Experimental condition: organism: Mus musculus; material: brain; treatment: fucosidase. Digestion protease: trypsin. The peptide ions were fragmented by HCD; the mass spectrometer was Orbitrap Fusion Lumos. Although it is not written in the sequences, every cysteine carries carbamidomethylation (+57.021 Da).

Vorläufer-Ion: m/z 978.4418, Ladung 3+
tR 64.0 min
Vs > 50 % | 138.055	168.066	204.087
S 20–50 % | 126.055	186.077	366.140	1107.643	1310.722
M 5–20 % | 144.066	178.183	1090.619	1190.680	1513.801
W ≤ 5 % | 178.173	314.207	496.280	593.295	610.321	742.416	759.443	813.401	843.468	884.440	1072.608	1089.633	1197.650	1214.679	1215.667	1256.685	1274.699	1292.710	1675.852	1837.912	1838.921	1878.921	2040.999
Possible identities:
* VLTLAN[Glycan:HexNAc5Hex5]FTTK	0.90
Precursor mass error: +3.1 ppm; Bonds covered: 4 of 9; Species: Mus musculus; Neutral mass: 2932.304 Da; Residues whose order the peaks leave open: V1-T3, L4-A5, T8-K10
Fragment matches: 138.055 HexNAc fragment oxonium, 204.087 HexNAc oxonium, 168.066 HexNAc-2H2O oxonium, 1310.722 Y1, 366.140 HexHexNAc oxonium, 1107.643 Y0, 186.077 HexNAc-H2O oxonium, 144.066 HexNAc fragment oxonium, 1513.801 Y2, 759.443 b7, 1675.852 Y3, 496.280 y4, 1838.921 Y4 isotope, 610.321 y5, 742.416 b7-NH3, 314.207 b3, 1837.912 Y4, 593.295 y5-NH3, 843.468 b8-NH3